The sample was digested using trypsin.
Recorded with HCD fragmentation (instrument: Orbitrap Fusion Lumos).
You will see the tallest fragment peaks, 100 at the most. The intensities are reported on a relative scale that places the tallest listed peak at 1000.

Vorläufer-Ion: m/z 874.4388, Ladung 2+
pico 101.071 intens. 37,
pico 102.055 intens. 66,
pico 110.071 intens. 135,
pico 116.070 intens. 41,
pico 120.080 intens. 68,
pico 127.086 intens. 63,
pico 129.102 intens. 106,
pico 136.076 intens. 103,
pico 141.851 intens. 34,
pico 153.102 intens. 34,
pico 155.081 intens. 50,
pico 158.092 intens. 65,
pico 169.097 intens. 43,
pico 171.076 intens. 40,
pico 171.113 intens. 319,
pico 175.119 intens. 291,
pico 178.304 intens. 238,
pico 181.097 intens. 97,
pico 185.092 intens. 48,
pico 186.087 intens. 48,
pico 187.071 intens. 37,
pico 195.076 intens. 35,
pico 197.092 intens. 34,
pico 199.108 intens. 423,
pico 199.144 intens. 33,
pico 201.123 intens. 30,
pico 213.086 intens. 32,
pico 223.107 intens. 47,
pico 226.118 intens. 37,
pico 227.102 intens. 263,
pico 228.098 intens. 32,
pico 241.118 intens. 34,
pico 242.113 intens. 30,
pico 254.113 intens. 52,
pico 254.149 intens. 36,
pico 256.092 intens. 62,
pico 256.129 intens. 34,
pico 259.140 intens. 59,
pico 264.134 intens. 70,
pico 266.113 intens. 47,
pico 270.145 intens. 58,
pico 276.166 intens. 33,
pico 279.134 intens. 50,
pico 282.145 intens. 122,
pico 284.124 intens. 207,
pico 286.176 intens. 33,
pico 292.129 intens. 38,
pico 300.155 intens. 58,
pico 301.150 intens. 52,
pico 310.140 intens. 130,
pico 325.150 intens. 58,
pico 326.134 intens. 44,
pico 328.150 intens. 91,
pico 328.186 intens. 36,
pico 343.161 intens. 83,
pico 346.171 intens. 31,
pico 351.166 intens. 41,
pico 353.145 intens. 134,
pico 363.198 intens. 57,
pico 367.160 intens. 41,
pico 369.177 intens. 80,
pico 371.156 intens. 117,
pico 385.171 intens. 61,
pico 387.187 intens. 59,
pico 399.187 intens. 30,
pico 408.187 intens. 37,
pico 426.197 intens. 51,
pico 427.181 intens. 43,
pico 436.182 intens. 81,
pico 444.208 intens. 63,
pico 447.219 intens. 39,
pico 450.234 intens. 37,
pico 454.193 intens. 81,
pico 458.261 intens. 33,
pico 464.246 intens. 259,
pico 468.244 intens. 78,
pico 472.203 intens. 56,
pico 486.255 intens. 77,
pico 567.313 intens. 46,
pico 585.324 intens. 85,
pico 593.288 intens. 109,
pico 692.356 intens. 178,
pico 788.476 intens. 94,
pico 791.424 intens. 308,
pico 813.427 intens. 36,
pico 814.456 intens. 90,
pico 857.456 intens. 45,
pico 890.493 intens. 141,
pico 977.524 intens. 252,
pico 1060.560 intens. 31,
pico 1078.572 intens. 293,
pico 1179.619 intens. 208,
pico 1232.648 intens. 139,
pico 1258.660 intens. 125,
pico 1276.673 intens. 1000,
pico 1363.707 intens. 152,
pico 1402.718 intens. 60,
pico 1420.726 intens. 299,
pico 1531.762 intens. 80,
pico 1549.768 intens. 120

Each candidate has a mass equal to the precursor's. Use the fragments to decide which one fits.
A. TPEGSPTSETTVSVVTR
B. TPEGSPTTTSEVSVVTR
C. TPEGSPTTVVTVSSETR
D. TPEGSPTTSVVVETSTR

Which one? D, TPEGSPTTSVVVETSTR.

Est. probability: 99%
Annotation:
mz,ion
102.055,E immonium
158.092,y1-NH3
171.113,a2
175.119,y1
181.097,b2-H2O
185.092,int(SP)
187.071,int(EG)
199.108,b2
199.144,int(VV)
227.102,int(PE)
242.113,int(GSP)
259.140,y2-NH3
266.113,int(PEG-H2O)
276.166,y2
284.124,int(PEG)
286.176,int(SVV)
300.155,a3
310.140,b3-H2O
328.150,b3
328.186,int(VVE)
343.161,int(GSPT)
346.171,y3-NH3
363.198,y3
367.160,b4-H2O
371.156,int(PEGS)
385.171,b4
387.187,int(SPTT)
444.208,a5
447.219,y4-NH3
454.193,b5-H2O
464.246,y4
472.203,b5
486.255,int(PTTSV)
585.324,int(PTTSVV)
593.288,y5
692.356,y6
791.424,y7
890.493,y8
977.524,y9
1060.560,y10-H2O
1078.572,y10
1179.619,y11
1258.660,y12-H2O
1276.673,y12
1363.707,y13
1402.718,y14-H2O
1420.726,y14
1531.762,y15-H2O
1549.768,y15